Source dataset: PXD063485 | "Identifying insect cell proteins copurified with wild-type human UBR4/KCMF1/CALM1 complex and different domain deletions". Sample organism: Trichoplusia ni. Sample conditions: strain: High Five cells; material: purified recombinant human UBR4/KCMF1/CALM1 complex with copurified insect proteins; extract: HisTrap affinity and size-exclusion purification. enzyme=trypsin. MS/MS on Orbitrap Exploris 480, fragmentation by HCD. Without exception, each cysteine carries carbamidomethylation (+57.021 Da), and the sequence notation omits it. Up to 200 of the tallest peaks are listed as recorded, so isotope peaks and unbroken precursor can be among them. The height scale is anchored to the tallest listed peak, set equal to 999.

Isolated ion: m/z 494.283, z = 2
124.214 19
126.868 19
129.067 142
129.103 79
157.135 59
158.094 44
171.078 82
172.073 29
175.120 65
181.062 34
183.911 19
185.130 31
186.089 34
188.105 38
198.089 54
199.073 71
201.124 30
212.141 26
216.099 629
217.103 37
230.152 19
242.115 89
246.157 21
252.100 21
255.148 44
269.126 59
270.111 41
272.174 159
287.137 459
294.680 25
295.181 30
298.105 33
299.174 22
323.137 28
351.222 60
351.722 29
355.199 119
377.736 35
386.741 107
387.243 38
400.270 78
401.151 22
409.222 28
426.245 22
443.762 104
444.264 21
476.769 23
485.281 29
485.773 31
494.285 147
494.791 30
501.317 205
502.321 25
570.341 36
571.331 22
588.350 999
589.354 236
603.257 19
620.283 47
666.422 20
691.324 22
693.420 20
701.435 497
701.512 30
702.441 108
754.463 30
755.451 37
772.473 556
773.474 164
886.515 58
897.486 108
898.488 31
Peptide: TNALSTKPR
Confidence: confident
Runners-up: none in contention
Modified residues: none | Formula: C41H74N14O14 | Matched intensity: 83% | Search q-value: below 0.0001 | Organism: Trichoplusia ni | Order taken from the database: none
Fragment matches: 157.135 internal AL-CO, 158.094 y1-NH3, 175.120 y1, 185.130 internal AL, 186.089 internal NA, 188.105 a2, 198.089 b2-H2O, 199.073 b2-NH3, 201.124 internal LS, 212.141 internal TK-H2O, 216.099 b2, 217.103 b2 M+1, 230.152 internal TK, 255.148 y2-NH3, 269.126 b3-H2O, 270.111 b3-NH3, 272.174 y2, 287.137 b3, 294.680 y5(2+), 299.174 internal NAL, 351.222 y6(2+), 351.722 y6(2+) M+1, 377.736 y7-H2O(2+), 386.741 y7(2+), 387.243 y7(2+) M+1, 400.270 y3, 443.762 y8(2+), 444.264 y8(2+) M+1, 485.281 prec-H2O(2+), 485.773 prec-NH3(2+), 494.285 prec(2+), 494.791 prec(2+) M+1, 501.317 y4, 502.321 y4 M+1, 570.341 y5-H2O, 588.350 y5, 589.354 y5 M+1, 701.435 y6, 702.441 y6 M+1, 754.463 y7-H2O, 755.451 y7-NH3, 772.473 y7, 773.474 y7 M+1, 886.515 y8